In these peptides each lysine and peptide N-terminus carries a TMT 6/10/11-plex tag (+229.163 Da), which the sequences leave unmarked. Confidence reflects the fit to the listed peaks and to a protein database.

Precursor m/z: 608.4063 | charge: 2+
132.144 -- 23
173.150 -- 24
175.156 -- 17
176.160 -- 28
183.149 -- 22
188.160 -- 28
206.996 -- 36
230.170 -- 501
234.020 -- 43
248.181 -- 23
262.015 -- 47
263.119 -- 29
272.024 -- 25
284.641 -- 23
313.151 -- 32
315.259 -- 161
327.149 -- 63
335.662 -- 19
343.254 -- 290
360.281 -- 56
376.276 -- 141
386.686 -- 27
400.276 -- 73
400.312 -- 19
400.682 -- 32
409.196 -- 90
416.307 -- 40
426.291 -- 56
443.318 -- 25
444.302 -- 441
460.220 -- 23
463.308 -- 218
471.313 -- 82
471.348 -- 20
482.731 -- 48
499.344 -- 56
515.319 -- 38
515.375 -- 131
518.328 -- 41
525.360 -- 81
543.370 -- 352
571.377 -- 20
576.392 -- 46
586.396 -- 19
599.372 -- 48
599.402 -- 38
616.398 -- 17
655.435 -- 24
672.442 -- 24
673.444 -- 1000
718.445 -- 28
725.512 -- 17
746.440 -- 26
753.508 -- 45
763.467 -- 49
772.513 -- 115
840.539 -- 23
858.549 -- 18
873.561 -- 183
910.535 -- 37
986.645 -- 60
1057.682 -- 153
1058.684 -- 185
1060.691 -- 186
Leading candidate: LTVPISK (0.99)
Calculated mass: 1214.8004 Da
Precursor error: -1.9 ppm
Bonds covered: 6 of 6
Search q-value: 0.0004
Species: Drosophila melanogaster
Observed mass: 1214.798 Da
Ions assigned:
132.144 -- 23 = ?
173.150 -- 24 = ?
175.156 -- 17 = ?
176.160 -- 28 = ?
183.149 -- 22 = ?
188.160 -- 28 = ?
206.996 -- 36 = ?
230.170 -- 501 = whole tag
234.020 -- 43 = ?
248.181 -- 23 = ?
262.015 -- 47 = ?
263.119 -- 29 = ?
272.024 -- 25 = ?
284.641 -- 23 = ?
313.151 -- 32 = ?
315.259 -- 161 = a1
327.149 -- 63 = ?
335.662 -- 19 = ?
343.254 -- 290 = b1
360.281 -- 56 = ?
376.276 -- 141 = y1
386.686 -- 27 = ?
400.276 -- 73 = ?
400.312 -- 19 = ?
400.682 -- 32 = ?
409.196 -- 90 = ?
416.307 -- 40 = a2
426.291 -- 56 = b2-H2O
443.318 -- 25 = ?
444.302 -- 441 = b2
460.220 -- 23 = ?
463.308 -- 218 = y2
471.313 -- 82 = ?
471.348 -- 20 = ?
482.731 -- 48 = ?
499.344 -- 56 = ?
515.319 -- 38 = ?
515.375 -- 131 = a3
518.328 -- 41 = ?
525.360 -- 81 = b3-H2O
543.370 -- 352 = b3
571.377 -- 20 = ?
576.392 -- 46 = y3
586.396 -- 19 = ?
599.372 -- 48 = ?
599.402 -- 38 = precursor-H2O^2+
616.398 -- 17 = ?
655.435 -- 24 = y4-H2O
672.442 -- 24 = ?
673.444 -- 1000 = y4
718.445 -- 28 = ?
725.512 -- 17 = a5
746.440 -- 26 = ?
753.508 -- 45 = b5
763.467 -- 49 = ?
772.513 -- 115 = y5
840.539 -- 23 = b6
858.549 -- 18 = ?
873.561 -- 183 = y6
910.535 -- 37 = ?
986.645 -- 60 = ?
1057.682 -- 153 = ?
1058.684 -- 185 = ?
1060.691 -- 186 = ?

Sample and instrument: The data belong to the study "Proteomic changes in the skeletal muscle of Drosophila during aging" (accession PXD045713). The biological material was derived from Drosophila melanogaster. Experimental condition: run type: fraction series; strain: w1118; material: thorax (skeletal muscle), male; mixed conditions: age 1 week and 8 weeks; fraction: 11. The digest was prepared with trypsin. Note that the data were acquired on Orbitrap Fusion with HCD fragmentation.